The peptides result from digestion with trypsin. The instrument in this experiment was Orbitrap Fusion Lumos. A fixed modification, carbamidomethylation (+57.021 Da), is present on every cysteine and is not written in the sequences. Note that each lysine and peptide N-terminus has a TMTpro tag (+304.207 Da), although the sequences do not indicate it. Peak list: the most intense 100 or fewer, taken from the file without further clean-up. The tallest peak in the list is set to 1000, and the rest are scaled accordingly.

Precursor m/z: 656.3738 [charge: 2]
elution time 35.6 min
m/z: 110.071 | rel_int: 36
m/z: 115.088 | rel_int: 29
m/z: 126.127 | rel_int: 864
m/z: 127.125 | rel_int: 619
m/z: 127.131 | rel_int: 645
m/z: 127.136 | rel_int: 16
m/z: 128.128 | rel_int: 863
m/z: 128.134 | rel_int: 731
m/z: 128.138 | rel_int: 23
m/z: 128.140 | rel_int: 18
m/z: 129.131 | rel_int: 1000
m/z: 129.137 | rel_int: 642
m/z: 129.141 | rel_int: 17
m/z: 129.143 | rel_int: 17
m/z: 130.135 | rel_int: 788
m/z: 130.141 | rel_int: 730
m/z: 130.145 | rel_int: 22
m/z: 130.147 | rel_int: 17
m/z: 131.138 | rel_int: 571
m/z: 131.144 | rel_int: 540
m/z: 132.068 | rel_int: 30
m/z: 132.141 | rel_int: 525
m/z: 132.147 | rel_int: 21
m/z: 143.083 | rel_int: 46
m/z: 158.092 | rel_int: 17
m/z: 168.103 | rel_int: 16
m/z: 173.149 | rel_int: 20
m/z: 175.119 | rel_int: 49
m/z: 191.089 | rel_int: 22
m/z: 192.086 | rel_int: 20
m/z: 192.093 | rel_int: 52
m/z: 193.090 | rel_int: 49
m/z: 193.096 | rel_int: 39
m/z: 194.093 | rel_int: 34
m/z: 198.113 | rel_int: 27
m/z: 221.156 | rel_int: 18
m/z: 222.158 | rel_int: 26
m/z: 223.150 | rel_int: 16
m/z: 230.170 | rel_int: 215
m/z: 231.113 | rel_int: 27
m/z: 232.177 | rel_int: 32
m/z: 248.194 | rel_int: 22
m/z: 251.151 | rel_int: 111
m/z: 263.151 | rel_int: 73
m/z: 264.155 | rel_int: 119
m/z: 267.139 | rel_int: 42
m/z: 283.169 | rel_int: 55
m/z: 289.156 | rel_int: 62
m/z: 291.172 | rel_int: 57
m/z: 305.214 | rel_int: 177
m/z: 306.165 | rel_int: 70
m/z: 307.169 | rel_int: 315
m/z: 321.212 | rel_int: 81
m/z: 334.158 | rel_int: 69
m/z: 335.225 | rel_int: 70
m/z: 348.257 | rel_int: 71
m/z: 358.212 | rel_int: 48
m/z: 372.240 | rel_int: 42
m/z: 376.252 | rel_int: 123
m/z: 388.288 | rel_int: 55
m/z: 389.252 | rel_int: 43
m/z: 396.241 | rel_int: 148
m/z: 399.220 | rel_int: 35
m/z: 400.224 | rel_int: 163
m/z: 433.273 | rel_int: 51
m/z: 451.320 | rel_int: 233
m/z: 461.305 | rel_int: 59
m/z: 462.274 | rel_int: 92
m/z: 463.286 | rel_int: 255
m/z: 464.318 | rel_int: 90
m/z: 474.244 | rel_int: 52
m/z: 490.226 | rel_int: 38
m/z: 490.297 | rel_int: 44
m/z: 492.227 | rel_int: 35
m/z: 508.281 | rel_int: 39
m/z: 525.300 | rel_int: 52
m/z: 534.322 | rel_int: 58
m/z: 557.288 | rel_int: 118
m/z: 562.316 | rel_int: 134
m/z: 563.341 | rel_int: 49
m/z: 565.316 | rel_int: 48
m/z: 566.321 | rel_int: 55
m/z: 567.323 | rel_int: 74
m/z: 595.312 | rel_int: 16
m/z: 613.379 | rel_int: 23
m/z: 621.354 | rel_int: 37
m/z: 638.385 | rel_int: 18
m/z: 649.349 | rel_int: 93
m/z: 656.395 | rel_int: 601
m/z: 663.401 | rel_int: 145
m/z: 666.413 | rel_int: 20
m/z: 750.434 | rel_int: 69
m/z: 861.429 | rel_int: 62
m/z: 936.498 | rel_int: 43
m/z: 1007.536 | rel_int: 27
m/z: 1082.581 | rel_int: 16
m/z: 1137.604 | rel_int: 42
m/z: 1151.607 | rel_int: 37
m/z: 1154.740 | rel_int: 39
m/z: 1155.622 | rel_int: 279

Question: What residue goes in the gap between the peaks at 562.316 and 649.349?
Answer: Delta = 87.033; match: serine (S) (residue mass 87.032).

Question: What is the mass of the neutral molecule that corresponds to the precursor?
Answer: Neutral mass = 2 × (m/z − 1.00728) = 1310.733 Da.

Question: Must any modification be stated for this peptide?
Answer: No modification to report.

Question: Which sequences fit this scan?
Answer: AGESPDK
How sure: highly likely
Other possibilities: n/a

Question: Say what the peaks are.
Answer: tag reporter 126.127, tag reporter 127.125, tag reporter 127.131, tag reporter 127.136, tag reporter 128.128, tag reporter 128.134, tag reporter 128.138, tag reporter 128.140, tag reporter 129.131, tag reporter 129.137, tag reporter 129.141, tag reporter 129.143, tag reporter 130.135, tag reporter 130.141, tag reporter 130.145, tag reporter 130.147, tag reporter 131.138, tag reporter 131.144, tag reporter 132.141, tag reporter 132.147, whole tag 305.214, a1 348.257, b1 376.252, b2 433.273, y1 451.320, a3 534.322, b3 562.316, a4 621.354, b4 649.349, y3 663.401, y4 750.434, b6 861.429, y6 936.498

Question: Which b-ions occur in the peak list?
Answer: b1, b2, b3, b4 and b6.